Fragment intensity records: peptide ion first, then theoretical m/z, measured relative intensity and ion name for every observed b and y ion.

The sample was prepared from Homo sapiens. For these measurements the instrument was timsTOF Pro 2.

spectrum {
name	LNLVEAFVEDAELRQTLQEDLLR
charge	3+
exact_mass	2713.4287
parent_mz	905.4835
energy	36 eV
Peak m/z,RelativeIntensity,label
228.134,0.912,b2
341.218,0.882,b3
401.287,1.000,y3
440.287,0.397,b4
569.329,0.162,b5
640.366,0.632,b6
645.357,0.838,y5
773.415,0.162,y6
787.435,0.353,b7
792.939,0.618,y13^2+
886.503,0.382,b8
914.974,0.368,y15^2+
914.976,0.897,b16^2+
964.508,0.500,y16^2+
987.547,0.162,y8
1035.547,0.382,b18^2+
1038.042,0.750,y17^2+
1073.561,0.632,y18^2+
1138.082,0.632,y19^2+
1187.616,0.941,y20^2+
1244.158,0.427,y21^2+
}

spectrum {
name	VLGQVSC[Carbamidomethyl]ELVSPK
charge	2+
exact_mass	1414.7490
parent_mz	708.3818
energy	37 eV
Peak m/z,RelativeIntensity,label
270.181,0.535,b3
331.198,1.000,y3
398.240,0.296,b4
430.266,0.366,y4
497.308,0.563,b5
543.350,0.718,y5
672.393,0.423,y6
832.423,0.451,y7
873.413,0.310,b8
919.455,0.704,y8
1018.524,0.507,y9
1146.582,0.169,y10
1203.604,0.338,y11
1316.688,0.296,y12
}

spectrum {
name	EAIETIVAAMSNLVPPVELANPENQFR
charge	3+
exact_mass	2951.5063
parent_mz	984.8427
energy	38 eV
Peak m/z,RelativeIntensity,label
564.289,0.406,y4
657.345,0.420,b6
755.886,1.000,y13^2+
756.414,0.145,b7
790.384,0.319,y6
904.427,0.783,y7
1116.561,0.319,b11
1230.604,0.652,b12
1376.721,0.145,y25^2+
1413.712,0.638,y12
1442.756,0.333,b14
1510.765,0.580,y13
}

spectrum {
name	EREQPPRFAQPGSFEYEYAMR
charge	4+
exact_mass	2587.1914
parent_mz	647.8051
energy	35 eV
Peak m/z,RelativeIntensity,label
306.159,0.444,y2
377.197,0.954,y3
415.194,0.093,b3
540.260,0.833,y4
543.252,0.704,b4
556.286,0.213,b9^2+
620.315,1.000,b10^2+
640.305,0.102,b5
669.302,0.556,y5
697.352,0.389,b12^2+
740.868,0.398,b13^2+
814.402,0.102,b14^2+
832.366,0.657,y6
878.924,0.750,b15^2+
961.408,0.472,y7
1024.977,0.426,b17^2+
1108.477,0.111,y8
1195.509,0.259,y9
1252.530,0.213,y10
}

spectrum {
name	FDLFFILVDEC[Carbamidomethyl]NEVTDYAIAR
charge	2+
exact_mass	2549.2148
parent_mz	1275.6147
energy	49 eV
Peak m/z,RelativeIntensity,label
430.277,1.000,y4
670.324,0.320,b5
708.367,0.133,y6
1311.600,0.707,y11
1555.669,0.333,y13
}

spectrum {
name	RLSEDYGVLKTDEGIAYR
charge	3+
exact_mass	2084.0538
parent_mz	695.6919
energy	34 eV
Peak m/z,RelativeIntensity,label
409.219,0.353,y3
412.201,0.871,y7^2+
526.772,0.294,y9^2+
579.325,0.847,y5
581.317,0.118,b10^2+
583.314,0.341,y10^2+
601.294,0.129,b5
632.848,0.306,y11^2+
708.367,0.494,y6
742.891,0.471,y13^2+
821.379,0.247,b7
823.394,0.412,y7
920.447,0.482,b8
924.442,1.000,y8
955.978,0.694,b17^2+
1033.531,0.741,b9
1052.537,0.118,y9
1165.621,0.118,y10
}

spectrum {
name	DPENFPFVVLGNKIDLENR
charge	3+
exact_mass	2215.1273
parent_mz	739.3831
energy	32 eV
Peak m/z,RelativeIntensity,label
342.130,0.820,b3
456.173,0.154,b4
529.783,1.000,y9^2+
531.289,0.167,y4
586.325,0.372,y10^2+
603.241,0.436,b5
635.859,0.423,y11^2+
646.315,0.539,y5
685.394,0.333,y12^2+
759.400,0.128,y6
807.454,0.333,y14^2+
880.988,0.321,y15^2+
938.010,0.461,y16^2+
946.430,0.359,b8
1002.531,0.897,y17^2+
1021.515,0.513,b18^2+
1058.559,0.141,y9
1171.643,0.128,y10
1516.848,0.308,y13
}

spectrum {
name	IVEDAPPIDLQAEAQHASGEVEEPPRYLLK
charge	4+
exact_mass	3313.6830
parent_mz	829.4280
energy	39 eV
Peak m/z,RelativeIntensity,label
213.160,1.000,b2
260.197,0.255,y2
443.779,0.447,y7^2+
457.229,0.564,b4
508.300,0.447,y8^2+
528.266,0.362,b5
572.822,0.542,y9^2+
622.356,0.309,y10^2+
686.877,0.138,y11^2+
722.372,0.458,b7
758.904,0.234,y13^2+
789.498,0.234,y6
794.422,0.266,y14^2+
862.952,0.223,y15^2+
886.551,0.458,y7
926.981,0.117,y16^2+
962.500,0.266,y17^2+
1015.594,0.383,y8
1036.500,0.596,b20^2+
1062.540,0.330,y19^2+
1063.567,0.436,b10
1086.034,0.330,b21^2+
1126.569,0.128,y20^2+
1183.111,0.266,y21^2+
1240.624,0.213,y22^2+
1243.704,0.117,y10
1297.167,0.245,y23^2+
1345.693,0.404,y24^2+
1394.219,0.309,y25^2+
1429.738,0.106,y26^2+
1429.769,0.277,y12
1516.801,0.138,y13
1587.838,0.383,y14
}

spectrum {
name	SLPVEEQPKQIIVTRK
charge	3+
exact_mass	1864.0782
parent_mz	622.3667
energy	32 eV
Peak m/z,RelativeIntensity,label
404.262,0.577,y3
493.329,0.529,y8^2+
503.330,0.741,y4
526.287,0.271,b5
541.856,0.518,y9^2+
605.885,0.565,y10^2+
616.414,0.882,y5
670.406,0.376,y11^2+
729.498,0.471,y6
734.928,1.000,y12^2+
784.462,0.141,y13^2+
832.988,0.624,y14^2+
857.557,0.776,y7
1082.704,0.141,y9
1210.763,0.294,y10
}

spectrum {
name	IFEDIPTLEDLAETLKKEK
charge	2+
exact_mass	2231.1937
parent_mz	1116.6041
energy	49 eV
Peak m/z,RelativeIntensity,label
261.160,0.233,b2
276.155,0.419,y2
404.250,0.233,y3
505.229,0.453,b4
532.345,0.814,y4
618.313,1.000,b5
645.429,0.116,y5
715.366,0.442,b6
746.477,0.244,y6
1059.641,0.267,y9
1303.710,0.360,y11
1416.794,0.116,y12
1614.895,0.326,y14
}

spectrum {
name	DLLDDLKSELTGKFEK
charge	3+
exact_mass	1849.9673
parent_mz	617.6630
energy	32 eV
Peak m/z,RelativeIntensity,label
229.118,0.503,b2
276.155,0.305,y2
342.202,0.391,b3
355.198,0.132,y6^2+
411.740,0.271,y7^2+
423.224,0.450,y3
457.229,0.371,b4
519.777,0.132,y9^2+
551.319,0.192,y4
572.256,0.212,b5
583.824,0.669,y10^2+
608.340,0.537,y5
622.324,0.271,b11^2+
640.366,0.656,y11^2+
697.880,0.464,y12^2+
709.388,0.729,y6
755.393,1.000,y13^2+
811.935,0.537,y14^2+
813.435,0.377,b7
822.472,0.364,y7
900.467,0.225,b8
951.515,0.470,y8
1038.547,0.675,y9
1166.642,0.384,y10
1279.726,0.073,y11
1300.663,0.066,b12
}